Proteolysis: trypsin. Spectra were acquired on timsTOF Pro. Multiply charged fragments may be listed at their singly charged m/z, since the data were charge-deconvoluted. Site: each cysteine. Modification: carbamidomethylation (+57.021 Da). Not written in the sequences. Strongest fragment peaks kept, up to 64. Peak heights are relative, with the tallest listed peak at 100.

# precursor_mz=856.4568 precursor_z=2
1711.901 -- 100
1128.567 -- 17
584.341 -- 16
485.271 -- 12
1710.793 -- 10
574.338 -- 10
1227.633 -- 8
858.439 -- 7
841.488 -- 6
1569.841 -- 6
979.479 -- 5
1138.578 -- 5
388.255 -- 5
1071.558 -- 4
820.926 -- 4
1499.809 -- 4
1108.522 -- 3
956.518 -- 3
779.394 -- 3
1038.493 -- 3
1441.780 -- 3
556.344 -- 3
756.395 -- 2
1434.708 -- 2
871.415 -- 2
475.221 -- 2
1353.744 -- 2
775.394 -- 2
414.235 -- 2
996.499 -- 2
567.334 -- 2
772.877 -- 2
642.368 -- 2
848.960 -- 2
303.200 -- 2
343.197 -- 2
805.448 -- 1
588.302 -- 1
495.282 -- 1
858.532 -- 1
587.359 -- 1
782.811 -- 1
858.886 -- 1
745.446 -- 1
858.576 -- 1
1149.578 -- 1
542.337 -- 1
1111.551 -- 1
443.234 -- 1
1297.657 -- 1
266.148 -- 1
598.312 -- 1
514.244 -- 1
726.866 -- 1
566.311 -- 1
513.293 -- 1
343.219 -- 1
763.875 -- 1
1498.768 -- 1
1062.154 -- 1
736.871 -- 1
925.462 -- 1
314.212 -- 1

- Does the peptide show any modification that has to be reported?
  Yes: hydroxyisobutyrylation on K5.

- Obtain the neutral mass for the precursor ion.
  With 1.00728 as the proton mass, (m/z − 1.00728) × 2 = 1710.899 Da.

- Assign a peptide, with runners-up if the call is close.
  AAAGK(hib)VGDDPAVWQLK - highly likely, 90%

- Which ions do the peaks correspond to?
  {"1711.90": "precursor", "1128.57": "y10", "584.34": "b6", "485.27": "b5", "574.34": "y4", "1227.63": "y11", "841.49": "y7", "1569.84": "y14", "1138.58": "b12", "388.26": "y3", "1071.56": "y9", "820.93": "y15++", "956.52": "y8", "1441.78": "y12", "556.34": "a6", "756.40": "b8", "1434.71": "b14-H2O", "871.42": "b9", "414.24": "int. AAGK(hib)", "343.20": "int. AGK(hib)", "1111.55": "y10-NH3", "726.87": "b14++", "1498.77": "y13"}

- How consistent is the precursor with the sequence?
  The calculated m/z equals 856.4543; accordingly, the error equals +2.9 ppm.

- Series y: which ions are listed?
  y3, y4, y7, y8, y9, y10, y11, y12, y13, y14 and y15.